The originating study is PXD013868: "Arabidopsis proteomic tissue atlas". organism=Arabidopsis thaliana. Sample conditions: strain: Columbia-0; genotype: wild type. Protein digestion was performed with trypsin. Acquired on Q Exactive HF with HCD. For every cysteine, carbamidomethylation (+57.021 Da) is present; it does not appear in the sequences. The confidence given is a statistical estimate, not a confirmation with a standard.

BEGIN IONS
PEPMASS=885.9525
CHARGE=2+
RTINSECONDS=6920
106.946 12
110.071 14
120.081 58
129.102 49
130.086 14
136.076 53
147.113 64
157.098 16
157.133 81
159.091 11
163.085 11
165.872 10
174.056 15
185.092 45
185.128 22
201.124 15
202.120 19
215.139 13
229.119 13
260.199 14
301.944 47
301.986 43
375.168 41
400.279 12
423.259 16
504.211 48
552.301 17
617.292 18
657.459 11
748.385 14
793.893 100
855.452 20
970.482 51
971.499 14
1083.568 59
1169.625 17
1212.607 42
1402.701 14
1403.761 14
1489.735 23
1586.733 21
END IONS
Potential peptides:
- AIPSW(diox)ELSGFVEYIK: 0.85
Precursor mass error: +1.6 ppm; Intensity explained: 54%; Bond coverage: 8 of 14; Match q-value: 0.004; Precursor neutral mass: 1769.890 Da; Residues whose order the peaks leave open: A1-I2, W5-S8, G9-V11
Interpreted peaks: y1 147.113, y2 260.199, y3 423.259, y4 552.301, y7 855.452, y11 1402.701, y12 1489.735, y13^2 793.893, b2 185.128, y1-H2O 129.102, y1-NH3 130.086, a2 157.133, int PS-CO 157.098, int PS 185.092, int LS 201.124, int VE 229.119, imm. F 120.081, imm. Y 136.076, imm. W 159.091